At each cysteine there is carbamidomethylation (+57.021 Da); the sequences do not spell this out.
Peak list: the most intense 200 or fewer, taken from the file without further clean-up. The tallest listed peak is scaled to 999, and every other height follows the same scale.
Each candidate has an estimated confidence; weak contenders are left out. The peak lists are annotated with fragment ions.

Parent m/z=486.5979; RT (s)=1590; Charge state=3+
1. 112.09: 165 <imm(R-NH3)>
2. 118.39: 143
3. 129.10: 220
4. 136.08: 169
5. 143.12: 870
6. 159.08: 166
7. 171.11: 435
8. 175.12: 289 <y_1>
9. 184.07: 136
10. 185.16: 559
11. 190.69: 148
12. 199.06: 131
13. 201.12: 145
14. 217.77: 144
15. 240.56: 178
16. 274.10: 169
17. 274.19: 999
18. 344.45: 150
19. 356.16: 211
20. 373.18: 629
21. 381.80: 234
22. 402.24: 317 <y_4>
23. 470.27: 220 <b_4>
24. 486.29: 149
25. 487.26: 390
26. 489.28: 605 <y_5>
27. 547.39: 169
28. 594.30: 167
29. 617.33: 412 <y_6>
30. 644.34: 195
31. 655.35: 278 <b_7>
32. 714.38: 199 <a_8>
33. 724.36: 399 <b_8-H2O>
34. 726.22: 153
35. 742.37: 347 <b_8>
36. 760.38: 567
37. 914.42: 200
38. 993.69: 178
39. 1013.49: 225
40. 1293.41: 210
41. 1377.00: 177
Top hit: RLEAAGGSVQSGLGR (99%)
Chemical formula: C59H104N22O21; Precursor error: -1.9 ppm; Matched intensity: 27%; Bonds covered: 7 of 14; Neutral mass: 1456.772 Da; Order not fixed by the main ion series: R1-A4, A5-G7, G12-G14

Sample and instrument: Material from Nitrospira moscoviensis was analysed. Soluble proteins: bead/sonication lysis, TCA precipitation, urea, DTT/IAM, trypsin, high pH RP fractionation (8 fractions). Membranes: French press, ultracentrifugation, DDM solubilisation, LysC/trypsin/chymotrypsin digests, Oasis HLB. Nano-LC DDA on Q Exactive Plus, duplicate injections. Sample details: run type: fraction series; strain: M-1; genome: NZ_CP011801.1; material: cells; medium: NOB mineral salts medium with nitrite; setting: membrane bioreactor, steady state; extract: soluble protein fraction, high pH reversed-phase fractionated; fraction: high pH fraction 8. The peptides come from proteins digested with trypsin.